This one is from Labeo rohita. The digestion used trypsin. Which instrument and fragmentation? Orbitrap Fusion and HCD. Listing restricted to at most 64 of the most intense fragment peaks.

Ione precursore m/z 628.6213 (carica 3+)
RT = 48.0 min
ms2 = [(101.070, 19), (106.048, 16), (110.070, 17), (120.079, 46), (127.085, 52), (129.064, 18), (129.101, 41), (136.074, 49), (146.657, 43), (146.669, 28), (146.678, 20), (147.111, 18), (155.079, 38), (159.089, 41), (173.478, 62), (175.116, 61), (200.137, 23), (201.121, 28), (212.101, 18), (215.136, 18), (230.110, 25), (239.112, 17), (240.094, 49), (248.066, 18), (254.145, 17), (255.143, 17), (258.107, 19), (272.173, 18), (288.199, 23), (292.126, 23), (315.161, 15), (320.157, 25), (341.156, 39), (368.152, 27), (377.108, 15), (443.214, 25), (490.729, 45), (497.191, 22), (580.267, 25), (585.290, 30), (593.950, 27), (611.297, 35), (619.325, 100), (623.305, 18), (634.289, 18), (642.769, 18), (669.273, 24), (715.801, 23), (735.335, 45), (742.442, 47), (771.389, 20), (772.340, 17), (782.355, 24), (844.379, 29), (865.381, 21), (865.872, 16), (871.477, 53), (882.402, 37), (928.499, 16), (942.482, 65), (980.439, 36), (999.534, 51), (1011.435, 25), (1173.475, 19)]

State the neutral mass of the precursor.
The value is 1882.842 Da, the product of (m/z − 1.00728) and 3.

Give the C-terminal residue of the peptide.
It is arginine (R).

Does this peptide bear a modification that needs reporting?
None to report.

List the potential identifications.
GPWLEQDDVTYHHMR, 99%

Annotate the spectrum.
imm Q (101.070) | imm H (110.070) | a2 (127.085) | imm Y (136.074) | b2 (155.079) | imm W (159.089) | y1 (175.116) | b3 (341.156) | y3 (443.214) | y4 (580.267) | y10-17^2+ (642.769) | y11^2+ (715.801) | y12^2+ (772.340) | y6 (844.379) | y13^2+ (865.381)

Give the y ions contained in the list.
y1, y3, y4, y6, y11, y12 and y13.

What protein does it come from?
NADH dehydrogenase [ubiquinone] 1 alpha subcomplex subunit 10, mitochondrial (ROHU_018813, A0A498NBA5), residues 281 to 295.

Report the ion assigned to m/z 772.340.
The peak at m/z 772.340 is the ion y12^2+, which here means the last 12 residues (LEQDDVTYHHMR), charge 2+.